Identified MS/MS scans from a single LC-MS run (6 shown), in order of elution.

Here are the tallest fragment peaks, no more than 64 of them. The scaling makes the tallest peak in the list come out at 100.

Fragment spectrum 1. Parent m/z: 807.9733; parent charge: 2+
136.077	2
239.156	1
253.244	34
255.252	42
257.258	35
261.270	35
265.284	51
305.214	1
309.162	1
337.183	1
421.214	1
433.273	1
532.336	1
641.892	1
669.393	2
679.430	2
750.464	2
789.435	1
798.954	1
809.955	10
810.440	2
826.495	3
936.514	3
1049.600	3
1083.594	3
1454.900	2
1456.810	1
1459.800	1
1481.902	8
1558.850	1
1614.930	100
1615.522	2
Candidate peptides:
- [+304.2071]-QVQEFLK[+304.2071]D 90%
Explained intensity: 36%
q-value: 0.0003
Specificity: one end was not made by the enzyme
Ions assigned: 305.214 -> whole tag; 433.273 -> b(1); 532.336 -> b(2); 679.430 -> y(3); 789.435 -> b(4); 798.954 -> p-H2O²⁺; 826.495 -> y(4); 936.514 -> b(5); 1049.600 -> b(6); 1083.594 -> y(6); 1481.902 -> b(7); 1614.930 -> p

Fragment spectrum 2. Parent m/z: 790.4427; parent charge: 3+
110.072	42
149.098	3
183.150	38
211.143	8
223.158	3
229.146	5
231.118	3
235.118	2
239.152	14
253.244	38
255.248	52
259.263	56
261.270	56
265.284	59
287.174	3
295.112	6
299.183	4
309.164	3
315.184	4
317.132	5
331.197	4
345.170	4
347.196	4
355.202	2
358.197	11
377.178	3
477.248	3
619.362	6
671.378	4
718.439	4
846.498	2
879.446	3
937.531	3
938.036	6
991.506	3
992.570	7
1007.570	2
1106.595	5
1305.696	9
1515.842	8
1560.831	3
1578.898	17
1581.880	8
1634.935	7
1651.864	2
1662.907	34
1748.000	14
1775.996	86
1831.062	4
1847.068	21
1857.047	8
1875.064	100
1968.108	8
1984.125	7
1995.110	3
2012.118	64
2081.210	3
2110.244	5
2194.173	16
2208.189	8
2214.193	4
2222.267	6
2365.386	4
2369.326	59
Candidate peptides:
- [+304.2071]-LNSVQSSERPLFLVHPIE 99%
Explained intensity: 48%
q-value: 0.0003
Specificity: one end was not made by the enzyme
Ions assigned: 110.072 -> Imm-H; 183.150 -> int(PL-CO); 211.143 -> int(PL); 235.118 -> int(HP); 358.197 -> y(3); 477.248 -> y(4)-H2O; 718.439 -> b(4); 846.498 -> b(5); 938.036 -> b(14)²⁺; 1305.696 -> b(9); 1515.842 -> b(11); 1651.864 -> y(14); 1662.907 -> b(12); 1748.000 -> a(13); 1775.996 -> b(13); 1847.068 -> a(14); 1857.047 -> b(14)-H2O; 1875.064 -> b(14); 1984.125 -> a(15); 1995.110 -> b(15)-NH3; 2012.118 -> b(15); 2222.267 -> b(17)

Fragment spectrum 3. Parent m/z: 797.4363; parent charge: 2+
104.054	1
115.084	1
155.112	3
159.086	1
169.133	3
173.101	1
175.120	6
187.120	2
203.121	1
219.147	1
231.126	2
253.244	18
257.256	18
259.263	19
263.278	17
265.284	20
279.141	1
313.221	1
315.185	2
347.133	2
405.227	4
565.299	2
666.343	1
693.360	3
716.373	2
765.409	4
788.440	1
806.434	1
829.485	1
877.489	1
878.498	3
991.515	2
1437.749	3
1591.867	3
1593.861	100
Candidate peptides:
- [+304.2071]-METVIPVDVMR 90%
Explained intensity: 49%
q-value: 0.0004
Specificity: one end was not made by the enzyme
Ions assigned: 104.054 -> Imm-M; 175.120 -> y(1); 405.227 -> y(3); 565.299 -> b(2); 666.343 -> b(3); 716.373 -> y(6); 765.409 -> b(4); 788.440 -> p-H2O²⁺; 878.498 -> b(5); 1593.861 -> p

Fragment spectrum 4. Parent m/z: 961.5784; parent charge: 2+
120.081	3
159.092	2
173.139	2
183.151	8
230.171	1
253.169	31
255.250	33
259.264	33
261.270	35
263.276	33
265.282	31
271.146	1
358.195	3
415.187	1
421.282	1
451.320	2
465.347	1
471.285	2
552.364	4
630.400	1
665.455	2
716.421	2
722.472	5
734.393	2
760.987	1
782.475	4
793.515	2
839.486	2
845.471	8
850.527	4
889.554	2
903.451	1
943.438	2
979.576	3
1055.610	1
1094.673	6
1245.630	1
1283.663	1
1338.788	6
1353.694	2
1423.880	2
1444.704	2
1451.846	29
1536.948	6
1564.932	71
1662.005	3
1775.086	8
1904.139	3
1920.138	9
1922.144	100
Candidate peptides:
- [+304.2071]-DLEK[+304.2071]PFLLPIE 85%
Explained intensity: 25%
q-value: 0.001
Specificity: one end was not made by the enzyme
Ions assigned: 120.081 -> Imm-F; 358.195 -> y(3); 471.285 -> y(4); 1094.673 -> b(4); 1338.788 -> b(6); 1662.005 -> b(9); 1775.086 -> b(10); 1922.144 -> p

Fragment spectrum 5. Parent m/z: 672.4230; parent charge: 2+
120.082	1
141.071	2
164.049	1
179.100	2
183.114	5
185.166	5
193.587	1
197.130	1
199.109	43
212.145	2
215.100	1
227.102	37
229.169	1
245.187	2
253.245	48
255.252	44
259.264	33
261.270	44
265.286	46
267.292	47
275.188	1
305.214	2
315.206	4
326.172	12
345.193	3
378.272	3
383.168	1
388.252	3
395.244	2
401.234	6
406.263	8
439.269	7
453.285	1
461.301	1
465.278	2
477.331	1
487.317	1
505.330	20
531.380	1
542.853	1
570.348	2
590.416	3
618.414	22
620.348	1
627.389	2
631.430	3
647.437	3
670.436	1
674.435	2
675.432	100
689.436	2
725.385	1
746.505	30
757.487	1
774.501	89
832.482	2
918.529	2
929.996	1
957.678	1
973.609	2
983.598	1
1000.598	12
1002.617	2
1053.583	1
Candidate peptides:
- [+304.2071]-TVLGVPEVLL 99%
Explained intensity: 42%
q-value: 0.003
Specificity: one end was not made by the enzyme
Ions assigned: 245.187 -> y(2); 305.214 -> whole tag; 326.172 -> int(VPE); 378.272 -> a(1); 406.263 -> b(1); 477.331 -> a(2); 487.317 -> b(2)-H2O; 505.330 -> b(2); 570.348 -> y(5); 590.416 -> a(3); 618.414 -> b(3); 647.437 -> a(4); 675.432 -> b(4); 746.505 -> a(5); 774.501 -> b(5); 1000.598 -> b(7)

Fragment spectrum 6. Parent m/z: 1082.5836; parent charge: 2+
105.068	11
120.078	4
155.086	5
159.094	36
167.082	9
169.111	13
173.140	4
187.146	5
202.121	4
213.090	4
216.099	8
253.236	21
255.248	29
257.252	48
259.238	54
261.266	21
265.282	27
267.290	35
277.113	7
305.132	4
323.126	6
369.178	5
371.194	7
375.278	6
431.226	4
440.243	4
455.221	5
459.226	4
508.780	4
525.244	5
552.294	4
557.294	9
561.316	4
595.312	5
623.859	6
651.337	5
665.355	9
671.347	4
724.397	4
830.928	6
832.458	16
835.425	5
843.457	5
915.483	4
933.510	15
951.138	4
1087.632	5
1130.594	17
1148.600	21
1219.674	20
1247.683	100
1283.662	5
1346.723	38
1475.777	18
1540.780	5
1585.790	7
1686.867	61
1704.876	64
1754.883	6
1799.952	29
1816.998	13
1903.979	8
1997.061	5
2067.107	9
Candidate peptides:
- [+304.2071]-VNQWTTNVVEQTLSQL 99%
Explained intensity: 48%
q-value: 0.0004
Specificity: one end was not made by the enzyme
Ions assigned: 159.094 -> Imm-W; 561.316 -> y(5); 832.458 -> b(4); 915.483 -> b(5)-H2O; 933.510 -> b(5); 1130.594 -> y(10); 1148.600 -> b(7); 1219.674 -> a(8); 1247.683 -> b(8); 1346.723 -> b(9); 1475.777 -> b(10); 1585.790 -> b(11)-H2O; 1686.867 -> b(12)-H2O; 1704.876 -> b(12); 1799.952 -> b(13)-H2O

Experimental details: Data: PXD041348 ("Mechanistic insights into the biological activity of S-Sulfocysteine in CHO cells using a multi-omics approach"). Biological source: Cricetulus griseus. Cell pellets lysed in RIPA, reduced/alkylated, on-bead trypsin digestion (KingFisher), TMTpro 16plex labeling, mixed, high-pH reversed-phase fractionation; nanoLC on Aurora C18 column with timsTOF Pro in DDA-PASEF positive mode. Sample details: run type: fraction series; strain: CHO-K1 GS; material: cells; extract: tryptic peptides, high pH reversed-phase fraction; fraction: fraction 3. Protease used: trypsin. These spectra were measured on timsTOF Pro.